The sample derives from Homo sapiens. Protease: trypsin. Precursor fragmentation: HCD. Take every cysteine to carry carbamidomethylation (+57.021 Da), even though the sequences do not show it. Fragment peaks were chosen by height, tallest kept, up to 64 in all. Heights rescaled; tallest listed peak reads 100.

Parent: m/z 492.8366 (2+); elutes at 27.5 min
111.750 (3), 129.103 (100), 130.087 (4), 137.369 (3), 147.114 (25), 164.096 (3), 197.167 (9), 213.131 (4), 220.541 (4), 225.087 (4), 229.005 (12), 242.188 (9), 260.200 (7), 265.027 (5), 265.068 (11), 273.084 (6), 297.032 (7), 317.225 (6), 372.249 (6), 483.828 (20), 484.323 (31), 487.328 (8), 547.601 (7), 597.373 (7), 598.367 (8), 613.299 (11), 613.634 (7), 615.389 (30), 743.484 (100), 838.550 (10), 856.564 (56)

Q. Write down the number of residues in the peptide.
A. A total of 9 residues.

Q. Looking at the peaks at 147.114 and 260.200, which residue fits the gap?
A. Taking the difference yields 113.086, in agreement with leucine or isoleucine (L/I), residue mass 113.084.

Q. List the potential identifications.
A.
  KIKQGLGLK (very high)

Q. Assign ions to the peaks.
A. {"129.103": "y1-H2O", "130.087": "y1-NH3", "147.114": "y1", "242.188": "b2", "260.200": "y2", "317.225": "y3", "372.249": "y7(2+)", "483.828": "precursor-H2O(2+)", "484.323": "precursor-NH3(2+)", "487.328": "y5", "598.367": "y6-NH3", "615.389": "y6", "743.484": "y7", "838.550": "b8", "856.564": "y8"}

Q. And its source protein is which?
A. Argininosuccinate synthase (ASS1, P00966), residues 308 to 316.

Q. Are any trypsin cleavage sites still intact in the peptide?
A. Yes, 2; the enzyme did not cut after K1 and K3.